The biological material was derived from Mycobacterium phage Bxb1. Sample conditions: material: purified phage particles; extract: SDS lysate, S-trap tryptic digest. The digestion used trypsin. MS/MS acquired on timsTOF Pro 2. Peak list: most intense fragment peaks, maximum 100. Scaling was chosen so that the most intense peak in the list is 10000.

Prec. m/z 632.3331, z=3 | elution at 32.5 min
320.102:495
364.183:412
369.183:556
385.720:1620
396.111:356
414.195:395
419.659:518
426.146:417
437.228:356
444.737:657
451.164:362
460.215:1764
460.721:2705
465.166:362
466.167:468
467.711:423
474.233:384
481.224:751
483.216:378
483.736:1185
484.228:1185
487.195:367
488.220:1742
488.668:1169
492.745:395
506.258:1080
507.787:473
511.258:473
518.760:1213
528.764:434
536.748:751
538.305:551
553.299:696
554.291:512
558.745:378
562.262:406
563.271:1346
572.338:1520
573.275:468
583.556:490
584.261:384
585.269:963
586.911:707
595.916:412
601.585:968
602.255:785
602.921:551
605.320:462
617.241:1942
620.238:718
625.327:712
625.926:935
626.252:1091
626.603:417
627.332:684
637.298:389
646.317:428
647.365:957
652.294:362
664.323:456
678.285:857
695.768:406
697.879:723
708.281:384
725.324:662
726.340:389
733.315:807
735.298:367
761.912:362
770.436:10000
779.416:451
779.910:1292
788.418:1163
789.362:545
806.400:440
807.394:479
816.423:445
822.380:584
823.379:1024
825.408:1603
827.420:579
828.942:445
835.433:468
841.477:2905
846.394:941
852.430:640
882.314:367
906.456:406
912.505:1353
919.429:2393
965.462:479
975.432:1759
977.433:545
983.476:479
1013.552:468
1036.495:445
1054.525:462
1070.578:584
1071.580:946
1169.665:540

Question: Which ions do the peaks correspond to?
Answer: y(5) = 572.338, y(7) = 770.436, y(7)++ = 385.720, y(8) = 841.477, y(9) = 912.505, y(10) = 1013.552, y(11) = 1070.578, y(12) = 1169.665, y(16)++ = 788.418, b(4) = 483.216, b(5) = 584.261, b(7) = 726.340, b(8) = 825.408, b(10) = 983.476, b(11) = 1054.525, y(14)-H2O++ = 647.365, y(15)-H2O++ = 697.879, y(16)-H2O++ = 779.416, y(16)-NH3++ = 779.910, y(17)-H2O++ = 828.942, b(6)-H2O = 637.298, b(8)-H2O = 807.394, b(10)-H2O = 965.462, b(11)-H2O = 1036.495, int. VYT = 364.183, int. TPSQ = 414.195

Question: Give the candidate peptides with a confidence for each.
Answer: GYVYTAAVGTAAPTPSQLK - 99%

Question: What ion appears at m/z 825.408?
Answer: You are looking at b(8) at m/z 825.408, which corresponds to the first 8 residues (GYVYTAAV), charge 1+.

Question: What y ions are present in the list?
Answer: y5, y7, y8, y9, y10, y11, y12 and y16.